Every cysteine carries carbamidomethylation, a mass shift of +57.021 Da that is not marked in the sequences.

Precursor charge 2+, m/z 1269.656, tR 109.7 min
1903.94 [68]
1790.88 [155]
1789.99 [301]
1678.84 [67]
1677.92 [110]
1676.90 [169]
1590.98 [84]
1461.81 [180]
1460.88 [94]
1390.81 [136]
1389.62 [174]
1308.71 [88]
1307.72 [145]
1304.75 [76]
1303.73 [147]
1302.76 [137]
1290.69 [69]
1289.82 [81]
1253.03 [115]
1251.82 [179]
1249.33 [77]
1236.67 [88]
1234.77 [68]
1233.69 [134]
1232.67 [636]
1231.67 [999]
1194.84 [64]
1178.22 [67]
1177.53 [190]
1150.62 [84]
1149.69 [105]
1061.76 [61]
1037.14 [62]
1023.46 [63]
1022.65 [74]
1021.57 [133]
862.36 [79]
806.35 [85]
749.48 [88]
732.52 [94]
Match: ANPANPAILSEASAPISQDGNLYPK (90%)
Modifications: none | Chemical formula: C111H176N30O38 | Bond coverage: 8 of 24 | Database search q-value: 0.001
Identified fragments:
732.52 → b8-17
749.48 → b8
806.35 → y7
862.36 → b9
1021.57 → y9
1022.65 → y9 isotope
1061.76 → b11-17
1149.69 → b12
1150.62 → b12 isotope
1231.67 → y11
1232.67 → y11 isotope
1236.67 → b13
1289.82 → b14-18
1302.76 → y12
1307.72 → b14
1308.71 → b14 isotope
1389.62 → y13
1390.81 → y13 isotope
1460.88 → y14
1676.90 → y16
1677.92 → y16 isotope
1789.99 → y17
1790.88 → y17 isotope

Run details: The origin of the sample is Canis lupus familiaris. Sample details: strain: MDCK; material: extracellular vesicles from conditioned medium; medium: MEM with 5% exosome-depleted FBS; extract: ultracentrifugation pellet, tryptic digest. Peptides were produced with trypsin as the protease. Acquired on LTQ Orbitrap Elite. Expect fragment mass errors of up to 0.5 m/z.